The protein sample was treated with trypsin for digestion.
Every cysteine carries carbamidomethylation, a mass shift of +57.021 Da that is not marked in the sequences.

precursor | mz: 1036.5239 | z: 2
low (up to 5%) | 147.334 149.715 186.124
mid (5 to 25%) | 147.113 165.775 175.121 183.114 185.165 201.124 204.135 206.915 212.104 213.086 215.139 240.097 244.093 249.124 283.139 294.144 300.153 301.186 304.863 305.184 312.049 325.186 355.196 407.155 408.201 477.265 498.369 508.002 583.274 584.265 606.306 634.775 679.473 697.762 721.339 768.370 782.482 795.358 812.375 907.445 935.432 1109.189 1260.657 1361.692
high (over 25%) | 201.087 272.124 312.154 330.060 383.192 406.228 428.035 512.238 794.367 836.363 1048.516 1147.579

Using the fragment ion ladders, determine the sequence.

Precursor at m/z 1036.5239 and 2+, hence neutral mass 2071.033 Da.

y series, read from the C-terminus, beginning at water plus a proton (19.018):
y1 147.113: +128.095 = K
y2 204.135: +57.022 = G
y3 305.184: +101.049 = T
y4 406.228: +101.044 = T
y5 477.265: +71.037 = A
y6 606.306: +129.041 = E
y7 721.339: +115.033 = D
y8 836.363: +115.024 = D
y9 935.432: +99.069 = V
y10 1048.516: +113.084 = L/I
y11 1147.579: +99.063 = V
y12 1260.657: +113.078 = L/I
y13 1361.692: +101.035 = T
The whole peptide (MH+) lies 710.35 above the last y ion, matching an unresolved gap

b series, read from the N-terminus, beginning at a proton (1.007):
b2 213.086: +212.079 = perhaps D + P (order unknown)
b3 312.154: +99.068 = V
b4 383.192: +71.038 = A
b5 512.238: +129.046 = E
b6 583.274: +71.036 = A
b8 812.375: +229.101 = perhaps Q + T (order unknown)

Across the two ladders, b 583.274 to the complement of y 1361.692: 128.08 = Q

Result: <212.079>VAEAQTLVLVDDEATTGK, incomplete where a mass is shown. Read L as L or I.

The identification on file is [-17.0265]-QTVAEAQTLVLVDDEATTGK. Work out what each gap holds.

212.079 = [-17.0265]-QT (calculated 212.080)
Its calculated mass is 2071.032 Da, and the precursor gives 2071.033.

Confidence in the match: very high, 99%
Marked peaks:
147.113,y1
183.114,int TV-H2O
186.124,y2-H2O
201.087,int AE
201.124,int TV
204.135,y2
213.086,b2
215.139,int TL
272.124,int AEA
294.144,b3-H2O
300.153,int VAE
305.184,y3
312.154,b3
355.196,a4
383.192,b4
406.228,y4
477.265,y5
512.238,b5
583.274,b6
606.306,y6
721.339,y7
794.367,b8-H2O
795.358,b8-NH3
812.375,b8
836.363,y8
907.445,b9-H2O
935.432,y9
1048.516,y10
1147.579,y11
1260.657,y12
1361.692,y13